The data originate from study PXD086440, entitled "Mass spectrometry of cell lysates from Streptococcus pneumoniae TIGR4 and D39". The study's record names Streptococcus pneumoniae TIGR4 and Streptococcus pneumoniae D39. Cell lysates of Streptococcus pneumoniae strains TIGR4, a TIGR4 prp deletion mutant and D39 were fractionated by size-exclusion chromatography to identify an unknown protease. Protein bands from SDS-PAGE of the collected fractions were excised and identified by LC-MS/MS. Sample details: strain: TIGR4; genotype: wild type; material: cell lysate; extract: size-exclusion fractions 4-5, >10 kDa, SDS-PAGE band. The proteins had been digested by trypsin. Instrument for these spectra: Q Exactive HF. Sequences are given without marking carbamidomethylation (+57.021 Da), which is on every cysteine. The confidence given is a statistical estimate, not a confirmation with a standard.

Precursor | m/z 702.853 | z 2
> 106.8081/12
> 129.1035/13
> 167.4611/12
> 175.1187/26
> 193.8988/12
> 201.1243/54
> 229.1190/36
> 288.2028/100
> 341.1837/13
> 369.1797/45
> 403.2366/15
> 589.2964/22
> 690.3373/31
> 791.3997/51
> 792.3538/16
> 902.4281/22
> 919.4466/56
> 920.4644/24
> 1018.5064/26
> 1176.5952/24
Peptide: VEGTVQTTADDIR
Confidence in the match: almost certain, 99%
Competing matches: nothing close
Explained intensity: 83%; Cleavages seen: 9 of 12; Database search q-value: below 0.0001; Source protein: Cell division protein DivIB (divIB, Q97RU7); Residues: 163-175
Assignments: 175.1187 (y1+) | 201.1243 (a2+) | 229.1190 (b2+) | 288.2028 (y2+) | 369.1797 (b4-H2O+) | 403.2366 (y3+) | 589.2964 (y5+) | 690.3373 (y6+) | 791.3997 (y7+) | 902.4281 (y8-NH3+) | 919.4466 (y8+) | 1018.5064 (y9+) | 1176.5952 (y11+)